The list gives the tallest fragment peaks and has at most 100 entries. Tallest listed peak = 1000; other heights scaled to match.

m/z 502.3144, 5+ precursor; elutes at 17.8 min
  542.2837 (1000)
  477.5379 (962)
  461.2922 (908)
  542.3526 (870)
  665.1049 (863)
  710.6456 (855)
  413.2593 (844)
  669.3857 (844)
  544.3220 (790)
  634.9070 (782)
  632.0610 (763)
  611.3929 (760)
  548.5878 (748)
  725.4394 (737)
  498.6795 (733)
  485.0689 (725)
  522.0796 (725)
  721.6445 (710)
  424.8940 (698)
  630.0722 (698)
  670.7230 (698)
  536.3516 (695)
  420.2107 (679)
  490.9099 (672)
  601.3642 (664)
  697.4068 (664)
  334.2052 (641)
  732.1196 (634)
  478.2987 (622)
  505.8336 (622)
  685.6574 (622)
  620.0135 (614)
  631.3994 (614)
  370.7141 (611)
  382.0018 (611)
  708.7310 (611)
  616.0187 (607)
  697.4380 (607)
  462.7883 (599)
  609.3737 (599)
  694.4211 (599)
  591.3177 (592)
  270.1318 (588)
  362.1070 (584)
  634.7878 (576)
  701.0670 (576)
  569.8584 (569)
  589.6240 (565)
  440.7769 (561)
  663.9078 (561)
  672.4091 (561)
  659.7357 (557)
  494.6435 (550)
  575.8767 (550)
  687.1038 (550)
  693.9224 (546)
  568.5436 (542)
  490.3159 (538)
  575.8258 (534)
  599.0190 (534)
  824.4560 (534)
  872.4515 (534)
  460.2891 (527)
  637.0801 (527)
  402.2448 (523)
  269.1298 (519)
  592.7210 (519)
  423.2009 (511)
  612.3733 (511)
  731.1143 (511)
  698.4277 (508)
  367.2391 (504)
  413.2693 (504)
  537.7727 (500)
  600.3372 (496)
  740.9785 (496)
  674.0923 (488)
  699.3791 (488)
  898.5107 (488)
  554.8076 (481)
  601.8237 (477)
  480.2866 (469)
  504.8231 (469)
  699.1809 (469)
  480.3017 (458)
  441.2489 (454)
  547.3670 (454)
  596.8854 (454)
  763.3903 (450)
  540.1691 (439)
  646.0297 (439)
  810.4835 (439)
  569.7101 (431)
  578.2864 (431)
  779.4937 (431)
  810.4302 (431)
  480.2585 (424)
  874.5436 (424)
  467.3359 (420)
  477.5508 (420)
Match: GPKSVARIAKLEKAKAKELATKLG
Est. probability: 90%
Also possible: nothing close
Precursor mass error: +1.3 ppm
Protein match: Large ribosomal subunit protein eL8 (Rpl7a, P12970)
Precursor neutral mass: 2506.536 Da
Order not fixed by the main ion series: P2-A9, E12-K13, K15-A20, K22-G24
Fragment ions:
* 440.7769 = b9(2+)
* 460.2891 = b13(3+)
* 490.9099 = y23(5+)
* 504.8231 = b10(2+)
* 693.9224 = y13(2+)
* 694.4211 = y13(2+) 13C
* 697.4380 = b20(3+)
* 725.4394 = b14(2+)
* 731.1143 = b21(3+)

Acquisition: The specimen is from Mus musculus. Recorded for this sample: material: liver; extract: endogenous peptide extract. Sample preparation did not include digestion with a protease. Data were collected on timsTOF HT.